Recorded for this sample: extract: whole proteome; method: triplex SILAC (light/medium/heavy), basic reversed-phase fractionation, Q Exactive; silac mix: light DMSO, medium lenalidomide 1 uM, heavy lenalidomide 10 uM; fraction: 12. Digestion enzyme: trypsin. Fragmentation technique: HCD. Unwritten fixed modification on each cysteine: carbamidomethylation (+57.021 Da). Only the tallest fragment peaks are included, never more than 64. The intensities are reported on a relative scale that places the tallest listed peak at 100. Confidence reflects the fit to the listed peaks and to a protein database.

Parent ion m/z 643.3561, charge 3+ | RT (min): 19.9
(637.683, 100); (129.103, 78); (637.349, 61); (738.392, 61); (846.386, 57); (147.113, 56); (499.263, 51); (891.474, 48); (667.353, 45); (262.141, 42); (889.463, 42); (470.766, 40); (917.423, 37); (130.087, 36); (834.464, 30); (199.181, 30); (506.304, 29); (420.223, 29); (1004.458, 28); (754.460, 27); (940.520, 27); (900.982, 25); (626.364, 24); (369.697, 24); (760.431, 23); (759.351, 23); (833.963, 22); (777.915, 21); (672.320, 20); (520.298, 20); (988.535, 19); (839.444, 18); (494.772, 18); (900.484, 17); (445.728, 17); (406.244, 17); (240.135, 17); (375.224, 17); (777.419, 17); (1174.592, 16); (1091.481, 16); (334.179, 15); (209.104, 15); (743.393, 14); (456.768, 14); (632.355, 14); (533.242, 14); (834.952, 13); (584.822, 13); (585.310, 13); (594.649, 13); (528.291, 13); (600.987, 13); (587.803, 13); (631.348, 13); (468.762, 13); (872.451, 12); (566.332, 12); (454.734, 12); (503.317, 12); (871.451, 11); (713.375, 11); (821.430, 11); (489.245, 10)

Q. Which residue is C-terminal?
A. Lysine [K].

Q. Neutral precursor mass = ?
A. The m/z less the proton mass (1.00728), all multiplied by 3, is 1927.046 Da.

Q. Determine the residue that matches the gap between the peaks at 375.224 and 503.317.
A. gap=128.093; residue=lysine (K); residue mass=128.095

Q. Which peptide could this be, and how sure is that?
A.
  LIRNEKGEVEQEKLDK, confident

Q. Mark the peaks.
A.
m/z 129.103: y(1)-H2O
m/z 130.087: y(1)-NH3
m/z 147.113: y(1)
m/z 199.181: a(2)
m/z 262.141: y(2)
m/z 375.224: y(3)
m/z 406.244: b(7)++
m/z 470.766: b(8)++
m/z 494.772: y(8)++
m/z 503.317: y(4)
m/z 520.298: b(9)++
m/z 528.291: internal RNEK
m/z 584.822: b(10)++
m/z 587.803: y(10)++
m/z 626.364: b(5)
m/z 637.349: prec-H2O+++
m/z 637.683: prec-NH3+++
m/z 713.375: b(12)++
m/z 743.393: y(6)-NH3
m/z 754.460: b(6)
m/z 760.431: y(6)
m/z 777.419: b(13)++
m/z 777.915: b(13)++ 13C
m/z 833.963: b(14)++
m/z 834.464: b(14)++ 13C
m/z 871.451: y(7)-H2O
m/z 872.451: y(7)-H2O 13C
m/z 889.463: y(7)
m/z 891.474: b(15)++
m/z 940.520: b(8)
m/z 988.535: y(8)
m/z 1174.592: y(10)
Probably mixed in: RSPSAPAATSSASSSTSSYK (3+, m/z 643.98): b(5) 499.263, b(7) 667.353, y(6) 672.320, b(8) 738.392, y(7) 759.351, b(9) 839.444, y(8) 846.386, y(9) 917.423, y(10) 1004.458